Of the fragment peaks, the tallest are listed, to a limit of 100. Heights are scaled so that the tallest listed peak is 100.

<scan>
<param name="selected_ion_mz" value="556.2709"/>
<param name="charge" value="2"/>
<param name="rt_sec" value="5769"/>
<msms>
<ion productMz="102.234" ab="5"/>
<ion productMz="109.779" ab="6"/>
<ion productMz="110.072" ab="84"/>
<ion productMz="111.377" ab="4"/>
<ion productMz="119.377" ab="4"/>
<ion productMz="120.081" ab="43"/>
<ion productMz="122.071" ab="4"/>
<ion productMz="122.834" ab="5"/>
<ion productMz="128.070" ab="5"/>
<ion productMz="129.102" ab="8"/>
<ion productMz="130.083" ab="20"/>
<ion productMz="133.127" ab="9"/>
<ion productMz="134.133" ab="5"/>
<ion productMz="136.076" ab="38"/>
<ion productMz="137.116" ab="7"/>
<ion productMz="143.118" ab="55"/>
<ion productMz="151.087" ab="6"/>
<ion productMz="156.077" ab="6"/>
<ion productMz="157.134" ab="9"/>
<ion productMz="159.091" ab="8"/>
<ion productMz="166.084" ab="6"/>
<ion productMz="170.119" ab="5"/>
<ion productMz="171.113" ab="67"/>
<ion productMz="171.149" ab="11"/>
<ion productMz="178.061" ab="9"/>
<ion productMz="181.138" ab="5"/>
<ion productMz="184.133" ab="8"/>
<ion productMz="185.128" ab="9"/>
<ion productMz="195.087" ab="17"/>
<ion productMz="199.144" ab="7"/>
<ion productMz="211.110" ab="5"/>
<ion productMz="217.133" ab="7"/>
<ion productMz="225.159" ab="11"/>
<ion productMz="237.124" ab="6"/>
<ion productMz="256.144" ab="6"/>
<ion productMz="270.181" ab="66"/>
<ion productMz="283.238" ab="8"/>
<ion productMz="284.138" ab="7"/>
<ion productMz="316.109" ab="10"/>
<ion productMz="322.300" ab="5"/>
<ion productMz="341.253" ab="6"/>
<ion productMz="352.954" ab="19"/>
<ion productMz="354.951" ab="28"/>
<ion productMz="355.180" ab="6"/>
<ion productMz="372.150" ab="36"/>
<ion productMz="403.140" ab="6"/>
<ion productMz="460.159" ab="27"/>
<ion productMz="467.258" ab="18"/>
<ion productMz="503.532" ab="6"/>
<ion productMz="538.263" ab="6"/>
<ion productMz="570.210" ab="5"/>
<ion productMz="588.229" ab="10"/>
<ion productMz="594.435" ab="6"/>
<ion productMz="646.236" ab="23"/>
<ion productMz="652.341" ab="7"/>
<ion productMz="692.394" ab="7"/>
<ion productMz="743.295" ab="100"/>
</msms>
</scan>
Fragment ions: y1 at 156.077 | y2 at 316.109 | y3 at 403.140 | y4 at 460.159 | y5 at 646.236 | y6 at 743.295 | y6^2 at 372.150 | b2 at 171.113 | b3 at 270.181 | a2 at 143.118 | int(VV-28) at 171.149 | int(VV) at 199.144 | int(PW-28) at 256.144 | int(PW) at 284.138 | H immonium at 110.072 | W immonium at 159.091
Interpretation: AVVVPWGSC[+57.0215]H (prob. 0.99)
Monoisotopic mass: 1110.5280 Da | Error: -0.7 ppm | Matched intensity: 56% | Protein match: Signal peptide peptidase-like 2A (SPPL2A, Q8TCT8) | Observed mass: 1110.527 Da

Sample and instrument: Species of origin: Homo sapiens. Sample details: material: cultured cells; method: SILAC triplex (light, medium, heavy), Q Exactive HCD DDA; mixed cell types: embryonic stem cells, embryonic stem cell-derived MSC, bone marrow-derived MSC; extract: cytosolic protein fraction; fraction: 9. Fragmentation was carried out by HCD.